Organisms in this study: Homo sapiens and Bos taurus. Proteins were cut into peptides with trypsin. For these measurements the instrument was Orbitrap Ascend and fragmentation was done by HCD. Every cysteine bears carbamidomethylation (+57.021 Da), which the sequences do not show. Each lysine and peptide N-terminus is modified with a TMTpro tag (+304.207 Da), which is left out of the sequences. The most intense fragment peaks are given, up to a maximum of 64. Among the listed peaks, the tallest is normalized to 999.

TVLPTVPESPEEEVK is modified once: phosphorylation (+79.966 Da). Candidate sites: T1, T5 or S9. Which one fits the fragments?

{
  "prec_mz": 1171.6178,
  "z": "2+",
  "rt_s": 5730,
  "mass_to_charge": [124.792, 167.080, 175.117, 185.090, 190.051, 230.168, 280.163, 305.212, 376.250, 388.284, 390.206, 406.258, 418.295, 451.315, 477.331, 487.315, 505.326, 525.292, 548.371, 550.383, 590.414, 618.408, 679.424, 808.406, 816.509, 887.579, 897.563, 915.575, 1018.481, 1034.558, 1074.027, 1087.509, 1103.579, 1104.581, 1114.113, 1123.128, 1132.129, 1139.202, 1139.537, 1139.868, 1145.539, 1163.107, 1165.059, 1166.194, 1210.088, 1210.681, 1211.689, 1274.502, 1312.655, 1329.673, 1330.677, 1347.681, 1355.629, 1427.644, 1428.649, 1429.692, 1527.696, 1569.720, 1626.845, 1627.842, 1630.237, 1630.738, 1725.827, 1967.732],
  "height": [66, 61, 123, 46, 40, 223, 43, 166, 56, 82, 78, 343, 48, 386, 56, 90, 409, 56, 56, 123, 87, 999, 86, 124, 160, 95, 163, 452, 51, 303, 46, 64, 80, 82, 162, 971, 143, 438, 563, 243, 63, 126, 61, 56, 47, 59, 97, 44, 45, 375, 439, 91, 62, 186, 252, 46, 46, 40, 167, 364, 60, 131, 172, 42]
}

Checked against b5 at 816.509, b6 at 915.575 and y9 at 1427.644: S9 fits, no fit for T5. With the modification on S9 there is a fit to b2 at 505.326, b3 at 618.408 and b6 at 915.575; with it on T1 there is not. The modified site is S9, giving TVLPTVPES[+79.9663]PEEEVK.

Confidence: 99%
Annotated peaks:
305.212	whole tag
406.258	b1
451.315	y1
477.331	a2
487.315	b2-H2O
505.326	b2
550.383	y2
590.414	a3
618.408	b3
679.424	y3
816.509	b5
887.579	a6
897.563	b6-H2O
915.575	b6
1034.558	y6
1103.579	y7-H3PO4
1104.581	y7-H3PO4 isotope
1163.107	precursor-NH3^2+
1210.681	b9-H3PO4
1329.673	y9-H3PO4
1330.677	y9-H3PO4 isotope
1427.644	y9
1428.649	y9 isotope
1626.845	y12-H3PO4